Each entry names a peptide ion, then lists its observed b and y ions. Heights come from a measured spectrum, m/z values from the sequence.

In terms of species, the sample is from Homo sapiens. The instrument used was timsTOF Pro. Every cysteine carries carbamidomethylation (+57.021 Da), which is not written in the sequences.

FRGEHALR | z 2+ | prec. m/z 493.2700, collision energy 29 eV
288.203 798 y(2)
490.241 999 b(4)
496.299 865 y(4)
625.342 655 y(5)
627.300 789 b(5)
682.363 881 y(6)
698.337 453 b(6)
811.421 562 b(7)
838.464 672 y(7)

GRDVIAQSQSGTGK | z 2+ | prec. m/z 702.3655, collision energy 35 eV
449.235 999 y(5)
541.309 861 b(5)
577.294 266 y(6)
612.346 659 b(6)
664.326 872 y(7)
740.405 765 b(7)
792.385 159 y(8)
827.437 861 b(8)
863.422 468 y(9)
1075.574 404 y(11)
1099.549 924 b(11)

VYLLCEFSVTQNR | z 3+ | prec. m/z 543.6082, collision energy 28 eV
263.139 670 b(2)
289.162 764 y(2)
376.223 516 b(3)
417.220 825 y(3)
489.307 449 b(4)
518.268 804 y(4)
570.759 597 y(9)^2+
617.337 483 y(5)
649.338 704 b(5)
704.369 999 y(6)
778.380 610 b(6)
851.437 469 y(7)
980.480 235 y(8)
1012.481 402 b(8)

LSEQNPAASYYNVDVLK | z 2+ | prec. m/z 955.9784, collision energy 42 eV
260.197 924 y(2)
458.225 597 b(4)
474.292 813 y(4)
572.267 686 b(5)
573.361 485 y(5)
669.320 67 b(6)
740.357 671 b(7)
811.394 999 b(8)
850.467 328 y(7)
898.427 447 b(9)
1100.562 671 y(9)
1171.599 679 y(10)
1242.636 418 y(11)
1339.689 537 y(12)

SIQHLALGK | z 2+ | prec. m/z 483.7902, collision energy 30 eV
204.134 625 y(2)
317.218 870 y(3)
388.255 999 y(4)
466.241 825 b(4)
501.340 509 y(5)
579.325 722 b(5)
638.398 799 y(6)
650.362 935 b(6)
766.457 374 y(7)
820.468 367 b(8)

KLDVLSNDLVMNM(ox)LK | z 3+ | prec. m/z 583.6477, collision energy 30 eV
260.197 623 y(2)
521.275 359 y(4)
569.366 999 b(5)
652.316 359 y(5)
656.398 567 b(6)
751.384 135 y(6)
885.468 292 b(8)
998.552 370 b(9)

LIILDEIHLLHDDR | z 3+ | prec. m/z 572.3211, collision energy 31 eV
227.175 701 b(2)
290.146 691 y(2)
405.173 873 y(3)
453.233 550 y(7)^2+
542.232 353 y(4)
574.296 242 y(9)^2+
631.810 555 y(10)^2+
655.316 278 y(5)
688.352 540 y(11)^2+
744.894 424 y(12)^2+
768.400 409 y(6)
905.459 999 y(7)
1018.543 358 y(8)
1147.585 156 y(9)

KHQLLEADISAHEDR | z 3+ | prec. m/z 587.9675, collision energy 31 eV
278.627 723 y(4)^2+
357.662 914 y(6)^2+
375.219 880 b(6)^2+
394.220 631 b(3)
414.204 421 y(7)^2+
419.188 427 y(3)
468.251 717 b(8)^2+
507.304 434 b(4)
556.247 703 y(4)
571.757 900 y(10)^2+
620.388 749 b(5)
627.284 611 y(5)
628.299 644 y(11)^2+
684.841 795 y(12)^2+
714.317 999 y(6)
748.871 559 y(13)^2+
749.430 480 b(6)
817.400 453 y(14)^2+
820.468 401 b(7)
827.401 618 y(7)
935.495 572 b(8)
942.428 59 y(8)
1013.465 572 y(9)
1048.579 815 b(9)
1142.507 414 y(10)
1255.591 394 y(11)

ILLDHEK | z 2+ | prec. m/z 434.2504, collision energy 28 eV
276.155 186 y(2)
413.214 999 y(3)
528.241 493 y(4)
641.325 279 y(5)
721.388 173 b(6)
754.409 179 y(6)

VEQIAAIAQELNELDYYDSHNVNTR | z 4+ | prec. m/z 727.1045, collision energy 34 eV
357.177 351 b(3)
390.210 265 y(3)
541.298 420 b(5)
612.335 356 b(6)
634.786 484 y(10)^2+
725.419 251 b(7)
740.380 255 y(6)
748.842 96 y(12)^2+
796.456 319 b(8)
813.363 538 y(13)^2+
827.412 123 y(7)
870.385 415 y(14)^2+
942.439 292 y(8)
1053.557 452 b(10)
1090.996 999 y(18)^2+
1105.502 347 y(9)
1268.565 59 y(10)
1496.676 237 y(12)

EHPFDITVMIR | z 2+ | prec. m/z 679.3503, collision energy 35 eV
267.109 603 b(2)
419.243 459 y(3)
619.360 373 y(5)
626.257 276 b(5)
732.444 528 y(6)
847.471 144 y(7)
994.539 344 y(8)
1091.592 999 y(9)

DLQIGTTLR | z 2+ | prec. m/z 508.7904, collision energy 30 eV
229.118 999 b(2)
357.177 391 b(3)
490.298 620 y(4)
547.320 757 y(5)
660.404 397 y(6)
729.378 136 b(7)
788.462 502 y(7)

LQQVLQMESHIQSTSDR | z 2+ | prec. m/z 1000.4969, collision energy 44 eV
370.208 708 b(3)
377.178 999 y(3)
469.277 850 b(4)
478.226 928 y(4)
565.258 425 y(5)
693.316 456 y(6)
710.420 299 b(6)
841.460 637 b(7)
943.459 653 y(8)
1057.535 385 b(9)
1159.534 708 y(10)
1194.594 307 b(10)
1418.633 771 y(12)
1435.736 401 b(12)